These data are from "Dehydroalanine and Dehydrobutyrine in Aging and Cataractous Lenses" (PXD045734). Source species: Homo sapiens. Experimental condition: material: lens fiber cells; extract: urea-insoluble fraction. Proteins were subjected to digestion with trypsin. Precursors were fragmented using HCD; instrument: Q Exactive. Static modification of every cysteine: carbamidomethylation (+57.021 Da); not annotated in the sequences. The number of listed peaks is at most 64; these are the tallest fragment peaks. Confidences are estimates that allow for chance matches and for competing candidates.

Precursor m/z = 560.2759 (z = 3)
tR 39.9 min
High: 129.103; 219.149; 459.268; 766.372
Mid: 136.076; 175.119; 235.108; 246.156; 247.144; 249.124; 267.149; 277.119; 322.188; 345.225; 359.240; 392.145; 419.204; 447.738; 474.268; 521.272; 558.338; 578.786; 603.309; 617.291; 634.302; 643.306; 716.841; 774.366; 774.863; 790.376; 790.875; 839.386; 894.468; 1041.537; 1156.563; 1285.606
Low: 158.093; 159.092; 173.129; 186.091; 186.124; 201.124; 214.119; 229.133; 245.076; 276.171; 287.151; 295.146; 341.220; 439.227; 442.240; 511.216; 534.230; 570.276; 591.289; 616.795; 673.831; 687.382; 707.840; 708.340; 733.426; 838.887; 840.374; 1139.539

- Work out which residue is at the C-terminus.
  The residue is arginine (R).

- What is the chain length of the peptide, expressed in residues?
  13 residues long.

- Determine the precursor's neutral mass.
  Evaluating 3 × (m/z − 1.00728) gives 1677.806 Da.

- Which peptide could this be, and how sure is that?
  VFFEN(deam)FKYEDALR 99%

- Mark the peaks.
  y1 = 175.12; y3 = 359.24; y4 = 474.27; y5 = 603.31; y6 = 766.37; y7 = 894.47; y7++ = 447.74; y8 = 1041.54; y8++ = 521.27; y9 = 1156.56; y9++ = 578.79; y10 = 1285.61; y10++ = 643.31; y11++ = 716.84; y12++ = 790.38; b2 = 247.14; y1-NH3 = 158.09; y7-NH3++ = 439.23; y9-NH3 = 1139.54; y9-NH3++ = 570.28; y10-H2O++ = 634.30; y11-H2O++ = 707.84; b2-H2O = 229.13; a2 = 219.15; internal-EN(deam) = 245.08; internal-FE-CO = 249.12; internal-FF-CO = 267.15; internal-FK = 276.17; internal-FE = 277.12; internal-FF = 295.15; internal-FEN(deam) = 392.15; imm(Y) = 136.08; y11-H2O++ isotope = 708.34; y12++ isotope = 790.88

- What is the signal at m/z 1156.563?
  That's y9 at m/z 1156.563, in other words the last 9 residues (NFKYEDALR), charge 1+.

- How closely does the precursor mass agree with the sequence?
  Referenced to the computed m/z of 560.2752, the error is +1.2 ppm.

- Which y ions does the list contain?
  y1, y3, y4, y5, y6, y7, y8, y9, y10, y11 and y12.

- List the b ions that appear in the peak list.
  b2.